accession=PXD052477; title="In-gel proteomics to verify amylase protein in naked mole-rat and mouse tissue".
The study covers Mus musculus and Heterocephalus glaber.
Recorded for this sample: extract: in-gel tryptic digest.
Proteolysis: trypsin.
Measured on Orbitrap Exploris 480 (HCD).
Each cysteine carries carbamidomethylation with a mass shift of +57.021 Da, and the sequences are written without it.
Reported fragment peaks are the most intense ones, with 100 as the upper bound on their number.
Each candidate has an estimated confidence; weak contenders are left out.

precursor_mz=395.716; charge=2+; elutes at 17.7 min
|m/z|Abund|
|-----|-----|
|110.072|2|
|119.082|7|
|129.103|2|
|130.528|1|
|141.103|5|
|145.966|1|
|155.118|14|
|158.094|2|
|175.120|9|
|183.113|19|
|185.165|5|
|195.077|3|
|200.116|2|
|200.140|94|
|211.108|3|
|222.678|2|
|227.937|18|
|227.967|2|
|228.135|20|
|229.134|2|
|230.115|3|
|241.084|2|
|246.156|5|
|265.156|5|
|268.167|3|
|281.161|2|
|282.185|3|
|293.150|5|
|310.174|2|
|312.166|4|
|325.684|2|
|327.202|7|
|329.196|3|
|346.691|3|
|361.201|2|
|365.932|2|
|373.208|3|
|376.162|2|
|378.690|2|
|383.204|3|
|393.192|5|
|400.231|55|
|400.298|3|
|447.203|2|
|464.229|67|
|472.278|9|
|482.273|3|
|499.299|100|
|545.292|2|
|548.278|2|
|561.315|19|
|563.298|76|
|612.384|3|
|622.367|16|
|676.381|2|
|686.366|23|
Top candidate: NLVAM(ox)AR (high)
Modified residues: oxidation on M5
Formula: C32H59N11O10S
Calculated mass: 789.4167 Da
Bonds covered: 6 of 6
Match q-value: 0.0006
Precursor neutral mass: 789.417 Da
Residues the ladder does not order: none
Assignments: 158.09 y1-NH3, 175.12 y1, 200.14 a2, 211.11 b2-NH3, 228.14 b2, 246.16 y2, 310.17 b3-NH3, 327.20 b3, 329.20 y3-CH4SO, 376.16 y3-NH3, 393.19 y3, 400.23 y4-CH4SO, 447.20 y4-NH3, 464.23 y4, 499.30 y5-CH4SO, 563.30 y5, 612.38 y6-CH4SO, 676.38 y6